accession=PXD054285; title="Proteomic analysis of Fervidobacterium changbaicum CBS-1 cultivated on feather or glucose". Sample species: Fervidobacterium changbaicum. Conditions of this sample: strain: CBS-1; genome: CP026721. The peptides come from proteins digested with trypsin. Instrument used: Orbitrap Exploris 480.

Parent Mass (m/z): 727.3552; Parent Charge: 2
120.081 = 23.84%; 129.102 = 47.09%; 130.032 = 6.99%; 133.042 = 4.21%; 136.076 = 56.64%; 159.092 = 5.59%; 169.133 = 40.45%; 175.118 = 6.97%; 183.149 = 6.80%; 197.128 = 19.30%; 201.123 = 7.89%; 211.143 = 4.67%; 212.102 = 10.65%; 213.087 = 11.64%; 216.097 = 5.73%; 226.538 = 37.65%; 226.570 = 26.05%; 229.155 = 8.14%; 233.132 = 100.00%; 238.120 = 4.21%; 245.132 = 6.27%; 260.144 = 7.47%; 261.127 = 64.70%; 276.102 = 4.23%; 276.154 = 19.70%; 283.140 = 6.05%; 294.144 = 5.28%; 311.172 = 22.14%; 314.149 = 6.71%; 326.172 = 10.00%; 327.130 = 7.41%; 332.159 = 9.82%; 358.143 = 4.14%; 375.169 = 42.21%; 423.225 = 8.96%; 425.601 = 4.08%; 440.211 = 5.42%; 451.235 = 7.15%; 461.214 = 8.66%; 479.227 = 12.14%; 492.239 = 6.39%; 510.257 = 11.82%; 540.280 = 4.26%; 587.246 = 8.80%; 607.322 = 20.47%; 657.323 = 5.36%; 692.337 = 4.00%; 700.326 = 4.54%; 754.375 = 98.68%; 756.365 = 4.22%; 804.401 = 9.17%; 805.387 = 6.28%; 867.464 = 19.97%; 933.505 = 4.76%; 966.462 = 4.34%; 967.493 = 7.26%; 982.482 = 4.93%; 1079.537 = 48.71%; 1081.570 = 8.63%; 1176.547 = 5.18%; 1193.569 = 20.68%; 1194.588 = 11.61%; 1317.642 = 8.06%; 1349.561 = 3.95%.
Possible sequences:
1) M[Oxidation]INPDIPFSFKE (99%)
Modifications: oxidation on M1
Monoisotopic mass: 1452.6959 Da
Mass error: -0.0 ppm
Cleavages seen: 9 of 11
From protein: Uncharacterized protein (CBS1_04195, A0ABX5QRE6)
Residues: 47-58
Measured neutral mass: 1452.696 Da
Order not fixed by the main ion series: M1-I2, K11-E12
Peak annotations: {"F immonium": 120.081, "int(IP-CO)": 183.149, "b2-CH4SO": 197.128, "int(IP)": 211.143, "int(NP)": 212.102, "int(PD)": 213.087, "a2": 233.132, "b2": 261.127, "y2": 276.154, "b3-CH4SO": 311.172, "int(PFS-H2O)": 314.149, "int(PDI)": 326.172, "int(NPD)": 327.130, "int(PFS)": 332.159, "b3-NH3": 358.143, "b3": 375.169, "y3": 423.225, "int(INPD)": 440.211, "int(PFSF)": 479.227, "y4-H2O": 492.239, "y4": 510.257, "y9 2+": 540.280, "b5": 587.246, "int(PFSFK)": 607.322, "y5": 657.323, "b6": 700.326, "y6": 754.375, "y7": 867.464, "y8": 982.482, "y9": 1079.537, "y10-NH3": 1176.547, "y10": 1193.569}